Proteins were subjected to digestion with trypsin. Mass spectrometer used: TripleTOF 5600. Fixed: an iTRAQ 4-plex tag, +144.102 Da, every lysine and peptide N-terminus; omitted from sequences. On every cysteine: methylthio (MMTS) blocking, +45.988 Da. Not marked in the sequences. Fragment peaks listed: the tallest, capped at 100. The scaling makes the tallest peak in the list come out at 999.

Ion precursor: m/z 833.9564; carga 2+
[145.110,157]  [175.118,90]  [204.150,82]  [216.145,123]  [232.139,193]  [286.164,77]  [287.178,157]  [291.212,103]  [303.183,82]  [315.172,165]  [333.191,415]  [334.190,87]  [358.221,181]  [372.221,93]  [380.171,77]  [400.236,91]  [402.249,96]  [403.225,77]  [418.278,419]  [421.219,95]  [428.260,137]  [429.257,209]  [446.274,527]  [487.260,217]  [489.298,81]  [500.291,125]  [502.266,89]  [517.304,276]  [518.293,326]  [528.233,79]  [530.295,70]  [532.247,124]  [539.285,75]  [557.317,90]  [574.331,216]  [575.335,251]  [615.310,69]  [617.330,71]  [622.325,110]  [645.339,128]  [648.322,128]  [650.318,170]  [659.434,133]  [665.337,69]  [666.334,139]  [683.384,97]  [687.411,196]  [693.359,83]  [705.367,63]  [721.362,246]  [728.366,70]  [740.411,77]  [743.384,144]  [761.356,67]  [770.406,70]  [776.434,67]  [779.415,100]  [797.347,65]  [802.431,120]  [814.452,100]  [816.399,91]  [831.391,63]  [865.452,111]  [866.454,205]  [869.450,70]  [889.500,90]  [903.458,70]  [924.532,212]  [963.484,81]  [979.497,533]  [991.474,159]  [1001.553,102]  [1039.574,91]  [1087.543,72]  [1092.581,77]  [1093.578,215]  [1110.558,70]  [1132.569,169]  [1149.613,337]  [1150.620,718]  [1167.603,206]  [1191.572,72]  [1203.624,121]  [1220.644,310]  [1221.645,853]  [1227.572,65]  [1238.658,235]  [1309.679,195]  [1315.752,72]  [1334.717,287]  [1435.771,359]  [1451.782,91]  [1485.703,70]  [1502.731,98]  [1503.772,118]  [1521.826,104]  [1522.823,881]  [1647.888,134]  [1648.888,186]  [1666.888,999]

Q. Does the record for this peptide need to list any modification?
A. No reportable modification.

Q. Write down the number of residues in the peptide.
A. A total of 16 residues.

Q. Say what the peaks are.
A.
* 175.118 = y1 +R
* 924.532 = y8
* 1039.574 = y9 +D
* 1167.603 = y11 +GA
* 1238.658 = y12 +A
* 1309.679 = y13 +A
* 1451.782 = y15 +AA
* 216.145 = b1 +A
* 287.178 = b2 +A
* 358.221 = b3 +A
* 429.257 = b4 +A
* 500.291 = b5 +A
* 557.317 = b6 +G
* 743.384 = b8 +AD
* 1092.581 = y10-H2O
* 1093.578 = y10-NH3
* 1149.613 = y11-H2O
* 1220.644 = y12-H2O
* 1221.645 = y12-NH3
* 145.110 = cleaved tag

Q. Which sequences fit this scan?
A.
1. AAAAAGADAVGLVFYR 95%
Likely also present: STLAGLNSIFSQQR, charge 2, m/z 833.45; its peaks: b2 333.191, b3 446.274, b5 574.331, y5 665.337, b6 687.411, y7 865.452, y8 979.497